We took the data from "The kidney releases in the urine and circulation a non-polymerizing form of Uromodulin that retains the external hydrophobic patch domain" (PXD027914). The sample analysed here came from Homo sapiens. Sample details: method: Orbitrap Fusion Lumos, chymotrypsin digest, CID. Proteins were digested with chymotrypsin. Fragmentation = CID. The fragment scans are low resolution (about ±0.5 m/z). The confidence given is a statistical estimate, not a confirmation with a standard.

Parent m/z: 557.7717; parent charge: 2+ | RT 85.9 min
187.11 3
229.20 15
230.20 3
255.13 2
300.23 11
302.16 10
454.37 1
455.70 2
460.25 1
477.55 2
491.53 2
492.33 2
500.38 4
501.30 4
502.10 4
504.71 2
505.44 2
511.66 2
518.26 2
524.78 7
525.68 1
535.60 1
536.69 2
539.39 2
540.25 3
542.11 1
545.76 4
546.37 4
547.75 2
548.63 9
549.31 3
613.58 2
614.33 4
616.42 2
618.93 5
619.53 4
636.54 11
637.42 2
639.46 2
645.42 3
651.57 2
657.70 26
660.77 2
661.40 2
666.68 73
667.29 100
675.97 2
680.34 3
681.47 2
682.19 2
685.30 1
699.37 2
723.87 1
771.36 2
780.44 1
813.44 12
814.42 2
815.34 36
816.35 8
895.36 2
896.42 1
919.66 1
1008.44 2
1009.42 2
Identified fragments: 667.29 is b7-H2O+, 815.34 is y7+, 813.44 is b8+, 300.23 is b3+, 302.16 is y2+, 548.63 is p-H2O++, 816.35 is y7+ M+1, 614.33 is b6+, 501.30 is y4+, 814.42 is b8+ M+1
Likeliest peptide: SVLPGC[+57.0215]AQPW (confidence 99%)
Precursor error: +1.0 ppm | Matched intensity: 45% | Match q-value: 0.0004 | Cleavage: one end was not made by the enzyme | Residues the ladder does not order: S1-L3, P4-C6, A7-Q8, P9-W10